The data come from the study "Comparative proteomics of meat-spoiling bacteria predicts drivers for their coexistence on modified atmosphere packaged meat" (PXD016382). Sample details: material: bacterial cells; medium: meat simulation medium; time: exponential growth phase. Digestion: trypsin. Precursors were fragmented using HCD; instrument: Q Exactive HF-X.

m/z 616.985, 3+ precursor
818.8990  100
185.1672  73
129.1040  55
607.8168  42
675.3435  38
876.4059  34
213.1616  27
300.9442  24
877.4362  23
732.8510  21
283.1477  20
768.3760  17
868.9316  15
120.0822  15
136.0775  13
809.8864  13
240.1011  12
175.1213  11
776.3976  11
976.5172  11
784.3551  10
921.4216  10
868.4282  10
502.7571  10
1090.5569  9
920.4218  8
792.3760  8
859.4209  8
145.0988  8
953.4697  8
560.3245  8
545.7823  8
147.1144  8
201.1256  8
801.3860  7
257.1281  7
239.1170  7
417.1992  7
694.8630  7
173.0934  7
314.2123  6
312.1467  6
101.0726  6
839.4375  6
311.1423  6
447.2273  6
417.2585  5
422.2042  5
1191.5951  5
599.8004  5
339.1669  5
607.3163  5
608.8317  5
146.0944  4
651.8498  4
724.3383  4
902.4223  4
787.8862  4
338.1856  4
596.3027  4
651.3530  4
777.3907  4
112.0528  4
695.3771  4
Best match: IVTADGTTHNYNTTGKR
Certainty: almost certain, 99%
PTMs: none
Chemical formula: C77H125N25O28
Monoisotopic mass: 1847.9126 Da
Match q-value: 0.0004
Fragment assignments: 136.0775 is immonium Y, 145.0988 is int(TA-CO), 173.0934 is int(TA), 175.1213 is y1, 185.1672 is a2, 201.1256 is int(VT), 213.1616 is b2, 239.1170 is int(TH), 314.2123 is b3, 545.7823 is y9²⁺, 596.3027 is y10²⁺, 675.3435 is y12²⁺, 724.3383 is y13-NH3²⁺, 732.8510 is y13²⁺, 768.3760 is y14²⁺, 809.8864 is y15-H2O²⁺, 818.8990 is y15²⁺, 839.4375 is y7, 859.4209 is y16-H2O²⁺, 868.4282 is y16²⁺, 868.9316 is y16²⁺+i, 953.4697 is y8, 1090.5569 is y9, 1191.5951 is y10